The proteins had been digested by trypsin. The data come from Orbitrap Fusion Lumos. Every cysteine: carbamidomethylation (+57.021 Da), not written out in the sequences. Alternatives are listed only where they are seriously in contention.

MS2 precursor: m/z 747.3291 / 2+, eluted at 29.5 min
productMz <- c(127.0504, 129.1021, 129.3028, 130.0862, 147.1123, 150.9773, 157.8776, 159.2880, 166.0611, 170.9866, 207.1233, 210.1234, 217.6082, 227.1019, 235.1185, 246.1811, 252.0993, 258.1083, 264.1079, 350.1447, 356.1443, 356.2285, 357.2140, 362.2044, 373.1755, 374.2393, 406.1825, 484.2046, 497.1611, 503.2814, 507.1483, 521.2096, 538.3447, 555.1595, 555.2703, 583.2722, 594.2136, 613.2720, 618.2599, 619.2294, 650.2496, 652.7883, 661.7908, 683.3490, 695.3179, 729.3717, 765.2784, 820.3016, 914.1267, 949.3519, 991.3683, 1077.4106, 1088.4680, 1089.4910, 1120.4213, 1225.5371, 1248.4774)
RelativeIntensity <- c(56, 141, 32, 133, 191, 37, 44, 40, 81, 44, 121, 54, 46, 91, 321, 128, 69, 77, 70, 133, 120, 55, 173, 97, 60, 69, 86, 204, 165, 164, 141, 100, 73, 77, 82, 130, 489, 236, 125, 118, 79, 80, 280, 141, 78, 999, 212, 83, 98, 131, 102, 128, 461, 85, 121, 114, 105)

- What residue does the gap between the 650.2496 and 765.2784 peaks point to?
  Between the peaks lies a gap of 115.0288, matching aspartate (D), for which the residue mass is 115.0269.

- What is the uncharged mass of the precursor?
  Taking the proton mass 1.00728 off the m/z and then multiplying by 2 gives 1492.644 Da.

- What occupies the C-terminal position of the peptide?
  It is lysine (K).

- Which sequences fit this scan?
  GNPHDEDPEEQVK (confidence 99%)

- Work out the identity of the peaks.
  * 729.3717 = y6
* 594.2136 = int. PHDED
* 1088.4680 = y9
* 235.1185 = int. PH
* 661.7908 = y11 2+
* 613.2720 = y10 2+
* 765.2784 = b7
* 484.2046 = int. PEEQ
* 147.1123 = y1
* 357.2140 = y3-NH3
* 497.1611 = int. HDED
* 503.2814 = y4
* 129.1021 = y1-H2O
* 350.1447 = int. PHD
* 130.0862 = y1-NH3
* 583.2722 = int. PEEQV
* 246.1811 = y2
* 1120.4213 = b10
* 207.1233 = int. PH-CO
* 356.1443 = int. PEE
* 1225.5371 = y10
* 1248.4774 = b11
* 991.3683 = b9
* 521.2096 = b5
* 227.1019 = int. PE
* 406.1825 = b4
* 652.7883 = y11-H2O 2+
* 650.2496 = b6
* 258.1083 = int. EQ
* 374.2393 = y3
* 252.0993 = b3-NH3
* 356.2285 = y3-H2O

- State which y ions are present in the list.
  y1, y2, y3, y4, y6, y9, y10 and y11.

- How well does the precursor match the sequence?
  Taking 747.3288 as the calculated m/z, the error equals +0.4 ppm.